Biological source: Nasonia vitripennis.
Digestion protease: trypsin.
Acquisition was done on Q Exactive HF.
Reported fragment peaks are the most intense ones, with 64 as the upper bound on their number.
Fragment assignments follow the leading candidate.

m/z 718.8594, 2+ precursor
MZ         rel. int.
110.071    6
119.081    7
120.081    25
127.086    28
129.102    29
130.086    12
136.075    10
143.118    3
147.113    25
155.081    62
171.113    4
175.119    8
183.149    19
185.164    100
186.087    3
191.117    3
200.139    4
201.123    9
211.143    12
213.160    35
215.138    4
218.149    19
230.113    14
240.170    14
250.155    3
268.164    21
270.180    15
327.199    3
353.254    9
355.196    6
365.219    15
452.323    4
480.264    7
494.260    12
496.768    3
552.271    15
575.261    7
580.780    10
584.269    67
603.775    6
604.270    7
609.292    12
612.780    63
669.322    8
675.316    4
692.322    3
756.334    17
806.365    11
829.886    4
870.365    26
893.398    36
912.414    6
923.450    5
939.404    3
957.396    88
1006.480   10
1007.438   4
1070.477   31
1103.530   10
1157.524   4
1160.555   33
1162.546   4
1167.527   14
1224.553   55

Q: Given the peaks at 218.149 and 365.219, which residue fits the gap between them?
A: The observed gap, 147.070, agrees with the residue mass of phenylalanine (F), 147.068.

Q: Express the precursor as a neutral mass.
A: Neutral mass: 1435.704 Da; formula: (m/z − 1.00728) × 2.

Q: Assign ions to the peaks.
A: y1 +K at 147.113, y2 +A at 218.149, y3 +F at 365.219, y4 +E at 494.260, y5 +D at 609.292, y7 +NM[Oxidation] at 870.365, y8 +S at 957.396, y9 +L at 1070.477, y10 +P at 1167.527, y10++ at 584.269, y11 +G at 1224.553, y11++ at 612.780, y12++ +L at 669.322, b2 +VL at 213.160, b3 +G at 270.180, y1-H2O at 129.102, y1-NH3 at 130.086, y2-H2O at 200.139, y2-NH3 at 201.123, y6-CH4SO at 692.322, y7-CH4SO at 806.365, y8-CH4SO at 893.398, y9-CH4SO at 1006.480, y10-CH4SO at 1103.530, y10-CH4SO++ at 552.271, y10-H2O++ at 575.261, y11-CH4SO at 1160.555, y11-CH4SO++ at 580.780, y11-H2O++ at 603.775, y11-NH3++ at 604.270, a2 at 185.164, int GP-CO at 127.086, int LG-CO at 143.118, int GP at 155.081, int LG at 171.113, int PL-CO at 183.149, int PL at 211.143, int LGP at 268.164, int GPLS at 355.196, imm F at 120.081

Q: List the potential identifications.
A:
* VLGPLSNM[Oxidation]DEFAK | confident

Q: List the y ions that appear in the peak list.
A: y1, y2, y3, y4, y5, y7, y8, y9, y10, y11 and y12.